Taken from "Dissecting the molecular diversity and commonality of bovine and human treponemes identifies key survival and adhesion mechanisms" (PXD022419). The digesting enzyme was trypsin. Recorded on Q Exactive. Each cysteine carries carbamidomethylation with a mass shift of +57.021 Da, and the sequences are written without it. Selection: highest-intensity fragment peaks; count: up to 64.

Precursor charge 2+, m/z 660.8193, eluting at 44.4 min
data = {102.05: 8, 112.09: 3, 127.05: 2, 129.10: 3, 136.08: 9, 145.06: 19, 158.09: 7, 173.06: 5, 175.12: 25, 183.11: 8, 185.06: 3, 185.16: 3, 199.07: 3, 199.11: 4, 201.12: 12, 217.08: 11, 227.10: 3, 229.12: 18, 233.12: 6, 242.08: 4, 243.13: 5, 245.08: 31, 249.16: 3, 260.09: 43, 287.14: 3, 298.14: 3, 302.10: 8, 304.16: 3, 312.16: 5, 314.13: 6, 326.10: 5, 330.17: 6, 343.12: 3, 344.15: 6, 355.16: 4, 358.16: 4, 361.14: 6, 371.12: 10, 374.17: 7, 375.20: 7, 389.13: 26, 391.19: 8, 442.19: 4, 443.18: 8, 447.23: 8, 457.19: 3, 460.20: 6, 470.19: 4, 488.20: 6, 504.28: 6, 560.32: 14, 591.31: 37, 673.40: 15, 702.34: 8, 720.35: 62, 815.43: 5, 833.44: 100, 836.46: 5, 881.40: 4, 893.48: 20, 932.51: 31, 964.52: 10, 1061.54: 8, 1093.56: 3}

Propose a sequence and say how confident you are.
SGDEVIESLSER
Conf.: confident
Also possible: n/a

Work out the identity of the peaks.
  175.12 y1
  304.16 y2
  391.19 y3
  504.28 y4
  591.31 y5
  720.35 y6
  833.44 y7
  932.51 y8
  1061.54 y9
  145.06 b2
  260.09 b3
  389.13 b4
  488.20 b5
  158.09 y1-NH3
  287.14 y2-NH3
  374.17 y3-NH3
  702.34 y6-H2O
  815.43 y7-H2O
  127.05 b2-H2O
  242.08 b3-H2O
  371.12 b4-H2O
  470.19 b5-H2O
  361.14 a4
  460.20 a5
  173.06 GD internal
  183.11 SL-H2O internal
  199.07 ES-H2O internal
  201.12 SL internal
  217.08 ES internal
  243.13 IE internal
  245.08 DE internal
  302.10 GDE internal
  312.16 IES-H2O internal
  330.17 IES internal
  344.15 DEV internal
  102.05 imm E
  112.09 imm R-NH3
Probable second peptide in the scan: LDEAGYIITNGR/2 at m/z 661.34, with b2 229.12, b3 358.16, y4 447.23, y5 560.32, y6 673.40, y7 836.46, y8 893.48, y9 964.52, y10 1093.56